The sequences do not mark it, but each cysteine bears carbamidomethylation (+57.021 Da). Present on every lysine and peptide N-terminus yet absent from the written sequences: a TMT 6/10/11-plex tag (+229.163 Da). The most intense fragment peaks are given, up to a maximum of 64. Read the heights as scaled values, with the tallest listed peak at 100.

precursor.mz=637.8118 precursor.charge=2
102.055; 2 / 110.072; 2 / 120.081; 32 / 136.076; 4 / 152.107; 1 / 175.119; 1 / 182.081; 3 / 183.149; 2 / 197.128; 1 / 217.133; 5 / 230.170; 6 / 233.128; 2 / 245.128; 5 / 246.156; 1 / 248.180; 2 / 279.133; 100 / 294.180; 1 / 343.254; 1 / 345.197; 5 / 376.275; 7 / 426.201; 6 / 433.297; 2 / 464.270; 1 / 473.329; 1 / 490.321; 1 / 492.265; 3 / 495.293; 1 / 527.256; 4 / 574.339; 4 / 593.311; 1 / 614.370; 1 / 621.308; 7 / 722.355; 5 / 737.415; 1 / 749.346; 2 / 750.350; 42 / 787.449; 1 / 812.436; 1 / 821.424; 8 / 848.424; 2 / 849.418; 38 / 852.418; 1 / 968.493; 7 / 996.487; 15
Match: DFEEVFPY
Reliability: 99%
Chemical formula: C59[13C]4H84N9[15N]O18; Calculated monoisotopic mass: 1273.6070 Da; Measured neutral mass: 1273.609 Da; Termini: one end was not made by the enzyme; Residues the ladder does not order: none
Peak identities: 102.055 E immonium, 120.081 F immonium, 136.076 Y immonium, 182.081 y1, 217.133 internal-FP-CO, 230.170 cleaved tag, 245.128 internal-FP, 279.133 y2, 345.197 b1, 426.201 y3, 464.270 a2, 492.265 b2, 593.311 a3, 621.308 b3, 722.355 a4, 750.350 b4, 821.424 a5, 849.418 b5, 968.493 a6, 996.487 b6

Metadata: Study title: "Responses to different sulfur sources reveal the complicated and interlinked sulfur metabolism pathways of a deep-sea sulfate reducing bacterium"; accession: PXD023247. Taxonomy: Oceanidesulfovibrio marinus. Sample conditions: run type: fraction series; strain: CS1; material: cells. Protease for the digest: trypsin. MS instrument: Q Exactive Plus | fragmentation: HCD.